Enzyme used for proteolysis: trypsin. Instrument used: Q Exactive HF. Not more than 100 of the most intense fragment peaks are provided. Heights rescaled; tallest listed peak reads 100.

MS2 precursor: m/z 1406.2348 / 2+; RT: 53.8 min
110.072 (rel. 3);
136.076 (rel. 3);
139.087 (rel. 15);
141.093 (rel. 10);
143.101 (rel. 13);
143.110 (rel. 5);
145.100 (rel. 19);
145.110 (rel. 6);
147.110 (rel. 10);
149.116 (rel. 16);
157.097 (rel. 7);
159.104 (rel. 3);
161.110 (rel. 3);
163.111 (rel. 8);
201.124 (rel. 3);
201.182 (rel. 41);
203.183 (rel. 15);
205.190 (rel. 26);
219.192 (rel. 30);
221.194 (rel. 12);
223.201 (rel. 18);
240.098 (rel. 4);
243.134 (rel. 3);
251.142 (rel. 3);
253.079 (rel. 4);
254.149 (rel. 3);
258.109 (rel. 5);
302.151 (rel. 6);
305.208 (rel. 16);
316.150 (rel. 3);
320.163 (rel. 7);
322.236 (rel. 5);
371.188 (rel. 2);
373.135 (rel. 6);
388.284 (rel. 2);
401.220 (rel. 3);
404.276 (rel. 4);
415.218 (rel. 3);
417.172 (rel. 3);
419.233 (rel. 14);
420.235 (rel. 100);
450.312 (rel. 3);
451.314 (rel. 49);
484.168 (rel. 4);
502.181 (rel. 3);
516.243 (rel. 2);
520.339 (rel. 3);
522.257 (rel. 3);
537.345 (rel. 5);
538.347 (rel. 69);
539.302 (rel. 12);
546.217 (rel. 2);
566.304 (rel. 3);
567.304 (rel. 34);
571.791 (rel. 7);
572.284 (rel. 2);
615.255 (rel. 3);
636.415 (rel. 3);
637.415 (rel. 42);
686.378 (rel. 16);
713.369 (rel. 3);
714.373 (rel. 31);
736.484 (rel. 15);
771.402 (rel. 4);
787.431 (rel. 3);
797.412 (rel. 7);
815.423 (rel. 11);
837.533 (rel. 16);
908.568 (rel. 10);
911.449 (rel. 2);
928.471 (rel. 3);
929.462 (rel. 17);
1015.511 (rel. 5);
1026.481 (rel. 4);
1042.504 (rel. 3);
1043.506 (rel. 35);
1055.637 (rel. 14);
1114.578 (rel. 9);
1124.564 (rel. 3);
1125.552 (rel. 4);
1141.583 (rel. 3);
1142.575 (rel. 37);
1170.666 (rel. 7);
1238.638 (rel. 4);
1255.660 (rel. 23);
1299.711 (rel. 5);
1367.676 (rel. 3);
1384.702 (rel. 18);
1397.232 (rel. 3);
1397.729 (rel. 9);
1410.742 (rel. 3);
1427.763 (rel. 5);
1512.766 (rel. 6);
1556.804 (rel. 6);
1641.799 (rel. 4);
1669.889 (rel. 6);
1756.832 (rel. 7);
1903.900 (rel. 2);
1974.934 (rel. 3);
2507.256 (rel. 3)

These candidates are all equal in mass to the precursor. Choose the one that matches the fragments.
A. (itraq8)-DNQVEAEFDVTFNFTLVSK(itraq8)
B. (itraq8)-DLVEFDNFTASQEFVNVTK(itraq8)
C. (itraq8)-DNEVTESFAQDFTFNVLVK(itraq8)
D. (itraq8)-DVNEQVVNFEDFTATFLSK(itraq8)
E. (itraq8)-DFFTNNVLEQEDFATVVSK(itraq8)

(itraq8)-DFFTNNVLEQEDFATVVSK(itraq8), candidate E.

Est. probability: 99%
Labelled peaks:
201.124,internal-TV
240.098,internal-EQ-H2O
243.134,internal-LE
258.109,internal-EQ
371.188,internal-LEQ
373.135,internal-QED
420.235,b1
451.314,y1
520.339,y2-H2O
538.347,y2
567.304,b2
637.415,y3
686.378,a3
714.373,b3
736.484,y4
787.431,a4
797.412,b4-H2O
815.423,b4
837.533,y5
908.568,y6
911.449,b5-H2O
929.462,b5
1015.511,a6
1026.481,b6-NH3
1043.506,b6
1055.637,y7
1114.578,y17-NH3 2+
1124.564,b7-H2O
1125.552,b7-NH3
1142.575,b7
1170.666,y8
1238.638,b8-NH3
1255.660,b8
1299.711,y9
1367.676,b9-NH3
1384.702,b9
1397.232,precursor-H2O 2+
1397.729,precursor-NH3 2+
1410.742,y10-NH3
1427.763,y10
1512.766,b10
1556.804,y11
1641.799,b11
1669.889,y12
1756.832,b12
1903.900,b13
1974.934,b14